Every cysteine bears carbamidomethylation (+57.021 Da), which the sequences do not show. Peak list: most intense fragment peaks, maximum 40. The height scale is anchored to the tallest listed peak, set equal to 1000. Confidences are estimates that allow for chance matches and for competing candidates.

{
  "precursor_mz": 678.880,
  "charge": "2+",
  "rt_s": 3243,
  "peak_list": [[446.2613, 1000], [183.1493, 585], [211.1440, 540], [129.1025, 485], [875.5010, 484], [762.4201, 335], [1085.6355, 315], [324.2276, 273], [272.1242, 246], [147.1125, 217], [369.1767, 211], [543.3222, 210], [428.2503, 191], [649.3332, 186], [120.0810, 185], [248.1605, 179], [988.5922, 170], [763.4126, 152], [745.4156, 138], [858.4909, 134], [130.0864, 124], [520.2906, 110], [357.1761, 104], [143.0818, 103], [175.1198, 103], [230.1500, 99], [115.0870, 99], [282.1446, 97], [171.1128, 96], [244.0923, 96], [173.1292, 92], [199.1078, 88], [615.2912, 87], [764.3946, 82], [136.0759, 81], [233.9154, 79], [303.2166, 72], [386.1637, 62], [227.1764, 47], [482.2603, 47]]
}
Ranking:
1) [Carbamyl]-DLPLLIENMKK 0.99
Explained intensity: 44%; Backbone bonds with an ion: 7 of 10; Residues the ladder does not order: D1-L2, N8-K10
Marked peaks:
y(1): 147.11
y(4): 520.29
y(5): 649.33
y(6): 762.42
y(7): 875.50
y(8): 988.59
y(9): 1085.64
y(9)++: 543.32
b(2): 272.12
b(3): 369.18
b(4): 482.26
y(1)-H2O: 129.10
y(1)-NH3: 130.09
int(LPL): 324.23
int(IEN): 357.18

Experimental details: Sample organism: Homo sapiens. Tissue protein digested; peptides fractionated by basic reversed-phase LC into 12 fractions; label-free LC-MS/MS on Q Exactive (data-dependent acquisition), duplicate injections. Digestion enzyme: trypsin. Which fragmentation method? HCD.